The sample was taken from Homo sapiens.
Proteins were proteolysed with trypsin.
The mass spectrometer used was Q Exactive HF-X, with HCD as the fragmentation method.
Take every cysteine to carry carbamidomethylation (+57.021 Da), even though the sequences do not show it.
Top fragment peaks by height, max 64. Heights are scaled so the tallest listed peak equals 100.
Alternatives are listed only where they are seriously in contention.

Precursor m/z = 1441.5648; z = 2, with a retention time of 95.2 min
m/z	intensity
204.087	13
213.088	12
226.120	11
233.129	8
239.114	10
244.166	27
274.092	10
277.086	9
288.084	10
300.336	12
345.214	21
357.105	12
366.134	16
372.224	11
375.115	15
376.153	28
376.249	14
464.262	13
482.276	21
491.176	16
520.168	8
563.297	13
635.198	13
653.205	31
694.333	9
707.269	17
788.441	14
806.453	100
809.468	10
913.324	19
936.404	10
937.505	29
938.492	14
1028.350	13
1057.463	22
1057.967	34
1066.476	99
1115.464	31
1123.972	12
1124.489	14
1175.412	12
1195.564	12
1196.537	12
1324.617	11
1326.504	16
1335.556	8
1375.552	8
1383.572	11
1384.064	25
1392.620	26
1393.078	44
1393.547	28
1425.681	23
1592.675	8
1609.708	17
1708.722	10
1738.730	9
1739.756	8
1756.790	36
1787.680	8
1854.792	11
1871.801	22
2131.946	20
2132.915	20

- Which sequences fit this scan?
  DGDSYDPYDFS(+79.97)DTEEEMPQVHTPK (confidence 0.95)

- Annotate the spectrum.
  y7 = 806.453 | y18-H3PO4++ = 1066.476 | y15-H3PO4 = 1756.790 | b6 = 653.205 | y18++ = 1115.464 | y8 = 937.505 | YDP internal = 376.153 | y2 = 244.166 | y23++ = 1384.064 | y12 = 1425.681 | y16-H3PO4 = 1871.801 | y3 = 345.214 | y4 = 482.276 | y18-H3PO4 = 2131.946 | b8 = 913.324 | y14-H3PO4 = 1609.708 | DPYD internal = 491.176 | b4 = 375.115 | y7-H2O = 788.441 | b9 = 1028.350 | b6-H2O = 635.198 | PQVHT internal = 563.297 | y4-H2O = 464.262 | b10 = 1175.412 | b4-H2O = 357.105 | y10 = 1195.564 | y19-H3PO4++ = 1123.972 | DP internal = 213.088 | y11 = 1324.617 | PQ internal = 226.120 | y15 = 1854.792 | b3 = 288.084 | HT internal = 239.114 | y16-H3PO4++ = 936.404 | b5-H2O = 520.168 | y23-NH3++ = 1375.552

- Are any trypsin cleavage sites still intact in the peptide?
  None present.

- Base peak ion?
  m/z: 806.453 | Ion: y7 | Description: the last 7 residues (PQVHTPK), charge 1+